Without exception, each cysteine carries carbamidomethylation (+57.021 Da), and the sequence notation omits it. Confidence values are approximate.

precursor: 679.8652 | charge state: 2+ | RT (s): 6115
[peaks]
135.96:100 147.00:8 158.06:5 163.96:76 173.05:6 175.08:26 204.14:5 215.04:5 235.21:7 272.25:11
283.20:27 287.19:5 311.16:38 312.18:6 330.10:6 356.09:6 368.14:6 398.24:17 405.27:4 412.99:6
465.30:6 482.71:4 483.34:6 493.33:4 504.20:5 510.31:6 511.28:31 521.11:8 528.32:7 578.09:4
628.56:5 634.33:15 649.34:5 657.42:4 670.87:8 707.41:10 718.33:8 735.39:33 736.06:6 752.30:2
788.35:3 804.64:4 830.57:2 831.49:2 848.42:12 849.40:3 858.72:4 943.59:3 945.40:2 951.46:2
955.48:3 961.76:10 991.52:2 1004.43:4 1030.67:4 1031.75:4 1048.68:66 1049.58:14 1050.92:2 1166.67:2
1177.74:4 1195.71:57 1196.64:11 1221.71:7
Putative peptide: (+26)-HFSLLTIMTNR
Assignment confidence: likely
Neutral mass: 1357.716 Da
Identified fragments: 135.96 (a1+); 158.06 (y1-NH3+); 163.96 (b1+); 175.08 (y1+); 272.25 (y2-NH3+); 283.20 (a2+); 311.16 (b2+); 398.24 (b3+); 483.34 (a4+); 493.33 (b4-H2O+); 504.20 (y4-NH3+); 511.28 (b4+); 521.11 (y4+); 634.33 (y5+); 670.87 (p-H2O++); 707.41 (b6-H2O+); 718.33 (y6-NH3+); 735.39 (y6+); 830.57 (y7-H2O+); 848.42 (y7+); 849.40 (y7+ isotope); 943.59 (y8-H2O+); 951.46 (b8-H2O+); 961.76 (y8+); 1030.67 (y9-H2O+); 1048.68 (y9+); 1049.58 (y9+ isotope); 1166.67 (b10-H2O+); 1177.74 (y10-H2O+); 1195.71 (y10+); 1196.64 (y10+ isotope)

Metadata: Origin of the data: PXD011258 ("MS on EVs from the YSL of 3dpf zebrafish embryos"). Organism(s): Danio rerio. The study characterises extracellular vesicles (exosomes) in zebrafish using CD63-pHluorin as a marker. EVs from cultured zebrafish fibroblasts were profiled first. Then EVs from dissociated 3 dpf embryos expressing CD63-pHluorin in the yolk syncytial layer were enriched by GFP-trap and compared with a background pull-down from non-expressing control embryos. Proteins were digested with trypsin. The mass spectrometer used was LTQ Orbitrap, with HCD as the fragmentation method. Fragment masses are of low resolution, good to about 0.5 m/z.